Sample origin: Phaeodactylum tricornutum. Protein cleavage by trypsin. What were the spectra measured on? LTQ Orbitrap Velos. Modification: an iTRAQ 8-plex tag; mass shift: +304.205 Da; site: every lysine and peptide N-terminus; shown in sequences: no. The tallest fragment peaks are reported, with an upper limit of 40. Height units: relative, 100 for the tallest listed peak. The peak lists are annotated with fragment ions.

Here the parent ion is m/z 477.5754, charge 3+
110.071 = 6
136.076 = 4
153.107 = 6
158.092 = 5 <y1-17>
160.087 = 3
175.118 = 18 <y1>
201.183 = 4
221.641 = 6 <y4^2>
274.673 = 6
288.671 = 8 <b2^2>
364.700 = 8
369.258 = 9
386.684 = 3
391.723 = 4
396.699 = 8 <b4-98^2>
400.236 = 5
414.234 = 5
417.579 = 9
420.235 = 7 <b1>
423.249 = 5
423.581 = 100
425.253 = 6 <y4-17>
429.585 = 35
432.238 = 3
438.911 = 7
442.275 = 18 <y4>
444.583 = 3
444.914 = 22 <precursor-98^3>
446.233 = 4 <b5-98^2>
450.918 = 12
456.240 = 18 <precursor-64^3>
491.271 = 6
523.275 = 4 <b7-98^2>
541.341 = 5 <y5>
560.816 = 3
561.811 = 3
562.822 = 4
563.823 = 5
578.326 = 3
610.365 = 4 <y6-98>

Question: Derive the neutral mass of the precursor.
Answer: Using (m/z − 1.00728) × 3, the mass is 1429.704 Da.

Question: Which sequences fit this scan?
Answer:
1. DRM(ox)S(ph)VPGLR 99%

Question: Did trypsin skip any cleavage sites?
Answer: n = 1; after R2.